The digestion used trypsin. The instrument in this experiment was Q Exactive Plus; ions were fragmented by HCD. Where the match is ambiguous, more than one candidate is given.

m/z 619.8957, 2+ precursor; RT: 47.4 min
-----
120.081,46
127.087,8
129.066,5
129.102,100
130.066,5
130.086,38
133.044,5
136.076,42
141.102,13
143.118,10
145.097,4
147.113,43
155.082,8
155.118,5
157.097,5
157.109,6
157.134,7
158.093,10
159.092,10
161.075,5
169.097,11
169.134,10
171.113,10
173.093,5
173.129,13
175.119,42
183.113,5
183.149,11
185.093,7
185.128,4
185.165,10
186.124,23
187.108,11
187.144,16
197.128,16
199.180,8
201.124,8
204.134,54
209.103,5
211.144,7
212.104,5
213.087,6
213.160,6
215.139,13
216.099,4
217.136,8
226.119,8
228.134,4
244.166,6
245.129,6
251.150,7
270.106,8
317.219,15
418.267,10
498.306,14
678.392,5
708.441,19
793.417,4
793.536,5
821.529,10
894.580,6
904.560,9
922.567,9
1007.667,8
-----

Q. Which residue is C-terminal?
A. Lysine (K)

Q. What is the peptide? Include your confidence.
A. RVIEPIITLGK (confidence 99%)

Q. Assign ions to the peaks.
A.
147.11 → y1
204.13 → y2
317.22 → y3
418.27 → y4
498.31 → b4
708.44 → b6
821.53 → b7
922.57 → b8
129.10 → y1-H2O
130.09 → y1-NH3
186.12 → y2-H2O
187.11 → y2-NH3
904.56 → b8-H2O
793.54 → a7
894.58 → a8